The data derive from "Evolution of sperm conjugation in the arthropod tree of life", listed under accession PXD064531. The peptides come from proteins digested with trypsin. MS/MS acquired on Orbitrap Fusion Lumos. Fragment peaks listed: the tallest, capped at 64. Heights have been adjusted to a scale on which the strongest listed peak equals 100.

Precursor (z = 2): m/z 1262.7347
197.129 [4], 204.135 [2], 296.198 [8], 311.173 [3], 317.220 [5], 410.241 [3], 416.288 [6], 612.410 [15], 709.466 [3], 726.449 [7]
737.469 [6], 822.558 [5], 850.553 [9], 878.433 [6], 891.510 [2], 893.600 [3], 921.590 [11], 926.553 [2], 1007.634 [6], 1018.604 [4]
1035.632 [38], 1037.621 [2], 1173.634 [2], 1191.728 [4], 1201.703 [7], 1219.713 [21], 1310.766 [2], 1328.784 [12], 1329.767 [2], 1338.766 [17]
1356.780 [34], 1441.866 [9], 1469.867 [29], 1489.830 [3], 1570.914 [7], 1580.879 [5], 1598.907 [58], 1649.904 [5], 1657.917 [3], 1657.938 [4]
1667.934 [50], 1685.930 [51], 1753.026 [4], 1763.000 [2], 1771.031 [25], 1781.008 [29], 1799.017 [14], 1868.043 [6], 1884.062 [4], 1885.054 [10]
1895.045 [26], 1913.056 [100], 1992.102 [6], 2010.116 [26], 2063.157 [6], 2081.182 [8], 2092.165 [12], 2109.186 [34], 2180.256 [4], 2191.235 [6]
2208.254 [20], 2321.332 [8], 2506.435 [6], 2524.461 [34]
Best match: RPVVVSVIANPSHLESINPVVIGK
Confidence: 0.99
Other possibilities: nothing close
Elemental formula: C114H194N32O32
Calculated monoisotopic mass: 2523.4537 Da
Explained intensity: 92%
Precursor neutral mass: 2523.455 Da
Order not shown by the fragments: R1-V7, P11-S12, G23-K24
Fragment ions:
ion	m/z
int. PV	197.13
y2	204.14
int. PVV	296.20
int. NPV	311.17
y3	317.22
int. NPVV	410.24
y4	416.29
y6	612.41
y7	726.45
b7	737.47
a8	822.56
b8	850.55
b17-NH3^2	891.51
a9	893.60
b9	921.59
a10	1007.63
b10-NH3	1018.60
b10	1035.63
a12	1191.73
b12-H2O	1201.70
b12	1219.71
a13	1328.78
b13-H2O	1338.77
b13	1356.78
a14	1441.87
b14	1469.87
y14	1489.83
a15	1570.91
b15-H2O	1580.88
b15	1598.91
a16	1657.94
b16-H2O	1667.93
b16	1685.93
a17	1771.03
b17-H2O	1781.01
b17	1799.02
b18-H2O	1895.05
b18	1913.06
b19-H2O	1992.10
b19	2010.12
a20	2081.18
b20-NH3	2092.17
b20	2109.19
a21	2180.26
b21-NH3	2191.24
b21	2208.25
b22	2321.33
precursor	2524.46